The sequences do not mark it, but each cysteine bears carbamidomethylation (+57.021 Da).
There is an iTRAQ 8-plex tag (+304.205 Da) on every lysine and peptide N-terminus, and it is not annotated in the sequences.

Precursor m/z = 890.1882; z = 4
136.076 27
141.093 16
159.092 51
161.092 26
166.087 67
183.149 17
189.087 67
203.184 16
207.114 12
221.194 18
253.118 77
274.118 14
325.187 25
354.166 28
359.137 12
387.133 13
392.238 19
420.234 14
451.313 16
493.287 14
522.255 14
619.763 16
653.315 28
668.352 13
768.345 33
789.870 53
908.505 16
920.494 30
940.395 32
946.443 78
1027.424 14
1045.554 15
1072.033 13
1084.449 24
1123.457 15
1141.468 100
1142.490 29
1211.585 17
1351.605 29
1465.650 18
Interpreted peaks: 451.313 -> y1, 908.505 -> y5, 1045.554 -> y6, 920.494 -> y13^2, 1072.033 -> y16^2, 420.234 -> b1, 668.352 -> b3, 946.443 -> b5, 1211.585 -> b8-H2O, 392.238 -> a1, 136.076 -> Y immonium, 159.092 -> W immonium
Candidate sequences:
#1 DFTYDPVSWGDMPDLINELHN[Deamidated]DNIK	low
#2 DFTYDPVSWGDMPDLINELHNDN[Deamidated]IK	very low
Positional isomers that this scan does not fully resolve.
Protein match: Alpha glucosidase (glu, Q9NFY8)
Position in protein: 357-381

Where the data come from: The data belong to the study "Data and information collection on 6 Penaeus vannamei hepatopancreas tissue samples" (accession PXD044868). This sample is of Penaeus vannamei origin. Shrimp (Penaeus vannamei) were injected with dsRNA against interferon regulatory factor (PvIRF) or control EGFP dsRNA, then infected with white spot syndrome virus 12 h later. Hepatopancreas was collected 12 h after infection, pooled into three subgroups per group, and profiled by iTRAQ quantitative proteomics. Recorded for this sample: material: hepatopancreas; treatment: white spot syndrome virus infection; time: 12 h post infection. Proteins were subjected to digestion with trypsin. Instrument = Q Exactive HF.